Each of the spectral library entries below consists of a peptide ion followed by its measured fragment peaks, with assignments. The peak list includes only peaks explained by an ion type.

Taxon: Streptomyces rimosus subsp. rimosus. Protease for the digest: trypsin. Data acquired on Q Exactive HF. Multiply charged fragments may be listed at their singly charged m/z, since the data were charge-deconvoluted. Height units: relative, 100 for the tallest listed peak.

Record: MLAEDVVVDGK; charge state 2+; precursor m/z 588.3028
84.082 4 imm K-NH3
86.097 19 imm L/I
102.056 3 imm E
104.054 32 imm M
129.103 8 y1-H2O
147.113 5 y1
157.134 3 internal-LA-CO
173.093 3 internal-AE-CO
185.129 4 internal-LA
201.087 5 internal-AE
204.135 16 y2
215.102 3 internal-DV
217.138 100 a2
245.133 27 b2
314.172 7 internal-LAE
316.115 10 internal-AED
316.170 7 b3
319.162 19 y3
344.144 6 internal-EDV
415.182 13 internal-AEDV
418.230 20 y4
443.216 4 internal-EDVV
517.299 14 y5
616.367 8 y6
731.396 13 y7
860.437 12 y8
931.475 45 y9
1044.560 7 y10
Confidence: confident

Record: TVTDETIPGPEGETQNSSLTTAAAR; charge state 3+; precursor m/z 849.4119
175.119 5 y1
201.124 5 b2
217.082 3 internal-TD
284.124 3 internal-GPE
317.193 4 y3
328.115 4 internal-TDE-H2O
346.125 6 internal-TDE
381.177 9 internal-PGPE
447.172 4 internal-TDET
489.279 5 y5
528.230 4 b5-H2O
567.242 9 internal-PGPEGE
590.327 14 y6
629.278 12 b6-H2O
647.289 4 b6
703.410 7 y7
742.363 8 b7-H2O
790.444 13 y8
877.475 15 y9
991.518 20 y10
1119.577 11 y11
1220.625 12 y12
1388.667 3 y14-H2O
1406.684 14 y14
1614.768 6 y16-H2O
1632.784 15 y16
1689.804 6 y17
1768.840 27 y18-H2O
1786.858 100 y18
1899.943 3 y19
Confidence: confident